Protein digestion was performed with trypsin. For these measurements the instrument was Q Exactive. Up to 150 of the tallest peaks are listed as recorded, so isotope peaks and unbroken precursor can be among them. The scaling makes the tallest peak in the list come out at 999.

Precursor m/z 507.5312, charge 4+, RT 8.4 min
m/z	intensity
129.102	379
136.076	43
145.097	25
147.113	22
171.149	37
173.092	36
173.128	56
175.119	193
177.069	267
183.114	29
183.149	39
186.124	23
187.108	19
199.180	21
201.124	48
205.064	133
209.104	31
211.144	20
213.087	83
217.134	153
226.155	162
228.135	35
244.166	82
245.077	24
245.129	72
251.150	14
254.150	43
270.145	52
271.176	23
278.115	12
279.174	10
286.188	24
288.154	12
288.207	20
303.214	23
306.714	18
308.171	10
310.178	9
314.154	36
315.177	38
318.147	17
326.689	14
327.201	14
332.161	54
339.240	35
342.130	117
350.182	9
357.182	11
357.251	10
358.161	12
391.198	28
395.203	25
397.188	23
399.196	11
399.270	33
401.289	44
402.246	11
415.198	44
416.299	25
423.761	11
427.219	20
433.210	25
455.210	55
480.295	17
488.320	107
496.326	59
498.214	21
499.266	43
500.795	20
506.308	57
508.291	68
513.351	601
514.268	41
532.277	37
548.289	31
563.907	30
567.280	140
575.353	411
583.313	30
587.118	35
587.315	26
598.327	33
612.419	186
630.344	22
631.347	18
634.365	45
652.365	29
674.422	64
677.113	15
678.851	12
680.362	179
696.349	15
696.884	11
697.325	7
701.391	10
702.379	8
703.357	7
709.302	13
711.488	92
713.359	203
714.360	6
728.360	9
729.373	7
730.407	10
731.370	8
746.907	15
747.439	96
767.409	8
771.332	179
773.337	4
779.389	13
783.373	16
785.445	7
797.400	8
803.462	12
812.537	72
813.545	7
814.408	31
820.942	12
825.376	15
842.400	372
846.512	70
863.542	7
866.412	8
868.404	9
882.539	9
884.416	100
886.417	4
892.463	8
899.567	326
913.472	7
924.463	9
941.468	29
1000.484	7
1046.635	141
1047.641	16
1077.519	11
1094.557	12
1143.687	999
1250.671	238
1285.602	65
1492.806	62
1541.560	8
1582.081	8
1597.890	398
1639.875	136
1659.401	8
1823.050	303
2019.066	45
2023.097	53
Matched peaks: [(175.119, "y1 +R"), (303.214, "y2 +K"), (416.299, "y3 +L"), (513.351, "y4 +P"), (612.419, "y5 +V"), (306.714, "y5++"), (711.488, "y6 +V"), (812.537, "y7 +T"), (899.567, "y8 +S"), (1046.635, "y9 +F"), (1143.687, "y10 +P"), (1597.890, "y14"), (1823.050, "y16 +PK"), (205.064, "b2 +TC"), (771.332, "b7"), (884.416, "b8 +L"), (286.188, "y2-NH3"), (399.270, "y3-NH3"), (496.326, "y4-NH3"), (882.539, "y8-NH3"), (866.412, "b8-H2O"), (797.400, "b15-H2O++"), (177.069, "a2"), (173.128, "internal TV-CO"), (183.114, "internal TV-H2O"), (183.149, "internal LP-CO"), (201.124, "internal TV"), (211.144, "internal LP"), (213.087, "internal PD"), (217.134, "internal PF-CO"), (226.155, "internal PK"), (245.077, "internal DE"), (245.129, "internal PF"), (270.145, "internal STV-H2O"), (288.154, "internal STV"), (332.161, "internal PFS"), (339.240, "internal PLK"), (342.130, "internal PDE"), (358.161, "internal DEL"), (433.210, "internal PFST"), (532.277, "internal PFSTV"), (567.280, "internal PKPDE"), (631.347, "internal PFSTVV"), (680.362, "internal PKPDEL"), (813.545, "y7 13C"), (1047.641, "y9 13C")]
Match: TCPKPDELPFSTVVPLKR
Confidence in the match: 0.99
PTMs: none
Monoisotopic mass: 2026.0921 Da
Precursor mass error: +1.8 ppm
Precursor neutral mass: 2026.096 Da